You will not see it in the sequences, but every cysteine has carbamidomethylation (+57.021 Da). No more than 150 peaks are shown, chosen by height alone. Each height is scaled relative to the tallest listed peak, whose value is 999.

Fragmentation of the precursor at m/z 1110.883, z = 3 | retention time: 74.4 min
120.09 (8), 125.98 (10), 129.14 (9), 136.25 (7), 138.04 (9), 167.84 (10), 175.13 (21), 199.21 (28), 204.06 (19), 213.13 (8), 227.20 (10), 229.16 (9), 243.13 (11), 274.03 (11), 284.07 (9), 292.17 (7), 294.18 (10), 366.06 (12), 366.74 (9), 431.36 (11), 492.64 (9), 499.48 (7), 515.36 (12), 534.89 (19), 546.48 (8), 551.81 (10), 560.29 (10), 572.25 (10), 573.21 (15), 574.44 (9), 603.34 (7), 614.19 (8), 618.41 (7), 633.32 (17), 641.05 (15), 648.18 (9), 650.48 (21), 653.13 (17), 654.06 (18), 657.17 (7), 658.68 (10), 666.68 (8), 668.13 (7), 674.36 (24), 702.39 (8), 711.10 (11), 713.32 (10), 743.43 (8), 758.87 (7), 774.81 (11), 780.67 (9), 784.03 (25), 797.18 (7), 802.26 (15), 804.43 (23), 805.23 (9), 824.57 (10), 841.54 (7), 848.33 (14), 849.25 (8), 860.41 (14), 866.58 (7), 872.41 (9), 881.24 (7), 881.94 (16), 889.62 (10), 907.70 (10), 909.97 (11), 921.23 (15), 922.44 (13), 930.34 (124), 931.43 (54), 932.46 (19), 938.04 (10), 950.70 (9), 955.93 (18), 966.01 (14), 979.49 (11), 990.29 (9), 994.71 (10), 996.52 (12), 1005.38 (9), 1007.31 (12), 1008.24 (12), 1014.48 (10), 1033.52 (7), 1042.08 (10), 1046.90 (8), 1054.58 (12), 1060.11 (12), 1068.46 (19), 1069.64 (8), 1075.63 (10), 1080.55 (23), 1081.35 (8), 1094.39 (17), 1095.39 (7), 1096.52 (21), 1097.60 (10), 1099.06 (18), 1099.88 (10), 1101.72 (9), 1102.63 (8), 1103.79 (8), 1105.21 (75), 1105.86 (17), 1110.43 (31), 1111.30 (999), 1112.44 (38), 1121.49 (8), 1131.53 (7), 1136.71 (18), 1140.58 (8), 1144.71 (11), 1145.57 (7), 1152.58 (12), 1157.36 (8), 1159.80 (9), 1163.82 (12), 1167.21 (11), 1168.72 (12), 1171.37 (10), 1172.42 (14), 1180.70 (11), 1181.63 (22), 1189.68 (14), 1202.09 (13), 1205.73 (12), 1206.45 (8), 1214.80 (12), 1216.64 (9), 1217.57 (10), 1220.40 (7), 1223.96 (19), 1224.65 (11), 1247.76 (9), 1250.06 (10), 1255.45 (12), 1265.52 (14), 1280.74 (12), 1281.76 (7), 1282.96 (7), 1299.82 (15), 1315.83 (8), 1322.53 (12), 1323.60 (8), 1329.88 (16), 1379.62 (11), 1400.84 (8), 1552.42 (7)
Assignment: RMPCAEDYLSVVLNQ[Deamidated]LCVLHEKTPVSDR
Probability: 0.60
Competing matches: RMPCAEDYLSVVLN[Deamidated]QLCVLHEKTPVSDR, 0.25; RMPCAEDYLSVVLNQLCVLHEKTPVSDR with an M+1 precursor, 0.10
Protein: Albumin (ALB, P02768)
Protein positions: 469-496
Ion assignments under the best match: 175.13 is y1 +R, 573.21 is y5, 674.36 is y6 +T, 802.26 is y7 +K, 1068.46 is y9 +HE, 534.89 is y9++, 1181.63 is y10 +L, 1280.74 is y11 +V, 641.05 is y11++, 955.93 is y16++, 1054.58 is y18++ +VV, 860.41 is b7, 1322.53 is b11, 889.62 is b15++, 1075.63 is b18++ +LCV, 1265.52 is b21++ +LHE, 1379.62 is b23++ +KT, 1206.45 is b10-NH3, 129.14 is a1, 1105.21 is parent-H2O+++, 1069.64 is y9 iso1, 1281.76 is y11 iso1, 1323.60 is b11 iso1

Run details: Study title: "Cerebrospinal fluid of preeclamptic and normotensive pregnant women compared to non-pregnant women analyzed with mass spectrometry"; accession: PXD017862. Source species: Homo sapiens. Experimental condition: material: cerebrospinal fluid. Proteins were subjected to digestion with trypsin. Which instrument and fragmentation? Orbitrap Fusion Lumos and HCD. Fragment tolerance: 0.5 m/z.